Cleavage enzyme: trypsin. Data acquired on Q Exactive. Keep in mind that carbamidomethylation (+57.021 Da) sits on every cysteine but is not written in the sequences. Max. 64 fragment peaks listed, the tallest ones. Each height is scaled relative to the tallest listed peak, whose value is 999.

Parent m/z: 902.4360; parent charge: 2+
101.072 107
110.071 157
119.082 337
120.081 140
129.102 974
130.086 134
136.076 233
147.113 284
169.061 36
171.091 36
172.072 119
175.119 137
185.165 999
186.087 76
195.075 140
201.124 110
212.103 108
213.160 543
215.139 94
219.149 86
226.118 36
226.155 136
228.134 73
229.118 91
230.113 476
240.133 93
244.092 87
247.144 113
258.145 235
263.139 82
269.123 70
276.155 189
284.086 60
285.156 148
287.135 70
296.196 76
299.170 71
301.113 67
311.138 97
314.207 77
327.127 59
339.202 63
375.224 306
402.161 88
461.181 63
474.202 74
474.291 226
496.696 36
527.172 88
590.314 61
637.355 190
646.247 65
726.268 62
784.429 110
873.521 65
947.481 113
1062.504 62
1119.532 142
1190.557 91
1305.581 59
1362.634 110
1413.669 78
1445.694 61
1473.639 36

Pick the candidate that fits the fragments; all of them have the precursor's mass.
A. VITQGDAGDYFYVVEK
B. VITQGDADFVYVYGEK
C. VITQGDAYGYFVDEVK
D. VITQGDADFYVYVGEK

Answer: A
Matches (b and y ions) = 14 for A, 8 for B, 8 for C and 8 for D.

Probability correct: 90%
Ion assignments:
imm Q: 101.072
imm F: 120.081
y1-H2O: 129.102
y1-NH3: 130.086
imm Y: 136.076
y1: 147.113
a2: 185.165
int QG: 186.087
int VE-CO: 201.124
int TQ-H2O: 212.103
b2: 213.160
int IT: 215.139
int VE: 229.118
int TQ: 230.113
int GDA: 244.092
y2-H2O: 258.145
int YV: 263.139
int TQG-H2O: 269.123
y2: 276.155
int TQG: 287.135
b3-H2O: 296.196
int QGD: 301.113
int YF: 311.138
b3: 314.207
y3: 375.224
int TQGD: 402.161
int YFY: 474.202
y4: 474.291
y5: 637.355
y6: 784.429
y7: 947.481
y8: 1062.504
y9: 1119.532
y10: 1190.557
y11: 1305.581
y12: 1362.634
y13-NH3: 1473.639